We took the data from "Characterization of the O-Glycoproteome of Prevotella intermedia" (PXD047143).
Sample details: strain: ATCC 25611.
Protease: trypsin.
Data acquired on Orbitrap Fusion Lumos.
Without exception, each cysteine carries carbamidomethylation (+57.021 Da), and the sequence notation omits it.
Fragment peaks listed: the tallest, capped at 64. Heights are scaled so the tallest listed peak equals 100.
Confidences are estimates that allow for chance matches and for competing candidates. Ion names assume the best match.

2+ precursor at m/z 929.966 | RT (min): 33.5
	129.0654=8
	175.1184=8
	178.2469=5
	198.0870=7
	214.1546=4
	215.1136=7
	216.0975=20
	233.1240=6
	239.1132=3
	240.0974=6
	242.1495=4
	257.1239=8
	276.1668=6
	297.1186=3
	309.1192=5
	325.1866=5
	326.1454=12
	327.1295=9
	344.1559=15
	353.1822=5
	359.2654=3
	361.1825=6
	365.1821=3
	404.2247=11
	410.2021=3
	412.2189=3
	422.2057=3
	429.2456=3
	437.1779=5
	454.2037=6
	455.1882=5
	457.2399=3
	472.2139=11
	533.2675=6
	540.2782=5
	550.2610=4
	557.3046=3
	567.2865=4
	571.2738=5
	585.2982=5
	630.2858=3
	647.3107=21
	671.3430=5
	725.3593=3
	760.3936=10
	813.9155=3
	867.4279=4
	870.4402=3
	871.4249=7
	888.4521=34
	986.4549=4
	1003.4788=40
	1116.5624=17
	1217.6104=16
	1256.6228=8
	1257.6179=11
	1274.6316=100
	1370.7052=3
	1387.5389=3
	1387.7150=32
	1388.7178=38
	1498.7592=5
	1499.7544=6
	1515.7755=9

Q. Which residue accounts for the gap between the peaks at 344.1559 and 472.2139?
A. The separation is 128.0580, consistent with glutamine (Q) at residue mass 128.0586.

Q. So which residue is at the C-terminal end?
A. Arginine (R).

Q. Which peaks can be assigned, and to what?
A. b2 129.07; y1 175.12; b3-H2O 198.09; int(QI-CO) 214.15; b3 216.10; int(QI) 242.15; int(QQ) 257.12; y2 276.17; b4-H2O 326.15; b4-NH3 327.13; b4 344.16; y3 404.22; b5-H2O 454.20; b5-NH3 455.19; int(SQQI) 457.24; b5 472.21; y4 533.27; a6 557.30; b6-H2O 567.29; b6 585.30; y5-NH3 630.29; y5 647.31; b8-H2O 725.36; y6 760.39; y7-H2O 870.44; y7-NH3 871.42; y7 888.45; y8-NH3 986.45; y8 1003.48; y9 1116.56; y10 1217.61; y11-H2O 1256.62; y11-H2O 13C 1257.62; y11 1274.63; y12 1387.72; y12 13C 1388.72; y13-NH3 1498.76; y13-NH3 13C 1499.75; y13 1515.78

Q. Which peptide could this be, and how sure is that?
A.
1) GASQQIGTIDQINEQTR 99%